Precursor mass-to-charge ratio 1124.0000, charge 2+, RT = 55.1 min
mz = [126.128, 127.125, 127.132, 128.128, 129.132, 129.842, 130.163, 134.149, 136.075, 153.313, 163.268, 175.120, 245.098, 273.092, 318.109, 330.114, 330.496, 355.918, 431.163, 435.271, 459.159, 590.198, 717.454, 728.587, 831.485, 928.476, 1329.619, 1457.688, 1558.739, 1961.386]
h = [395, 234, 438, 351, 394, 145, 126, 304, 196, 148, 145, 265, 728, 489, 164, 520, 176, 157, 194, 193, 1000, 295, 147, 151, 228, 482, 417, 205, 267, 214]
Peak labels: y1 +R 175.120, y3 +FL 435.271, y7 928.476, y12 1457.688, y13 +T 1558.739, b2 +[Delta:H(2)C(2)]-DM 273.092, b3 +G 330.114, b4 +E 459.159, b5 +M 590.198, a2 245.098, a4 431.163, imm. Y 136.075
Best candidate: [Delta:H(2)C(2)]-DMGEMVTQGQTDAQYMFLR, 85%; or other, 15%
Modifications: an acetaldehyde adduct on the N-terminus
Precursor mass error: +2.2 ppm
Intensity explained: 53%
Cleavages seen: 9 of 18
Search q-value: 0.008
Protein's organism: Mus musculus

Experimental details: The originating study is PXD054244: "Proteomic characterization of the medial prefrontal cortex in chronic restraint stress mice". The sample is from Mus musculus. Sample details: material: medial prefrontal cortex. Peptides were produced with trypsin as the protease. The data come from Orbitrap Fusion Lumos.